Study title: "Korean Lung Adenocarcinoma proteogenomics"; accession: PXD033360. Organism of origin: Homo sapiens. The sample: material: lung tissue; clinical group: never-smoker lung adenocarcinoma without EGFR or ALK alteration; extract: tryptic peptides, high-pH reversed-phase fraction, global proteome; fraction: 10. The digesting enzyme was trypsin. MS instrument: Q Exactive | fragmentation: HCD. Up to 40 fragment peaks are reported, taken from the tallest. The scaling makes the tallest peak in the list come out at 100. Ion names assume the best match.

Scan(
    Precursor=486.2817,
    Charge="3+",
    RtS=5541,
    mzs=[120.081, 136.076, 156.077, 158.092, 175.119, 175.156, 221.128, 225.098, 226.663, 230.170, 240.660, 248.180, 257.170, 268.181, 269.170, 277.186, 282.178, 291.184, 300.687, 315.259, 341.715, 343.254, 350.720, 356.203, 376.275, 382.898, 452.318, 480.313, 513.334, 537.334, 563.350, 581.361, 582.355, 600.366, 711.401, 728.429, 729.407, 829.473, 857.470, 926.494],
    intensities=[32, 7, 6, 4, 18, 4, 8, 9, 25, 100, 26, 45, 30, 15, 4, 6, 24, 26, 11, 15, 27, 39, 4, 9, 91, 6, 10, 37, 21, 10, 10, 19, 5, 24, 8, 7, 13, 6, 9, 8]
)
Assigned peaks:
- 376.275: y1 +K(+229.16)
- 513.334: y2 +H
- 257.170: y2²⁺
- 600.366: y3 +S
- 300.687: y3²⁺
- 729.407: y4 +E
- 343.254: b1 +(+229.16)-L
- 480.313: b2 +H
- 240.660: b2²⁺
- 581.361: b3 +T
- 291.184: b3²⁺
- 728.429: b4 +F
- 857.470: b5 +E
- 582.355: y3-H2O
- 711.401: y4-H2O
- 356.203: y4-H2O²⁺
- 563.350: b3-H2O
- 282.178: b3-H2O²⁺
- 926.494: b6-H2O
- 315.259: a1
- 452.318: a2
- 829.473: a5
- 225.098: int SH
- 120.081: imm. F
- 230.170: tag ion
Best hit: (+229.16)-LHTFESHK(+229.16)
Confidence: 0.99
PTMs: a TMT 6/10/11-plex tag on the N-terminus and a TMT 6/10/11-plex tag on K8
Elemental formula: C61[13C]8H107N15[15N]2O17
Calculated mass: 1455.8240 Da
Explained intensity: 76%
Bond coverage: 7 of 7
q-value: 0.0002
Neutral mass: 1455.823 Da
Stretches of unproven order: none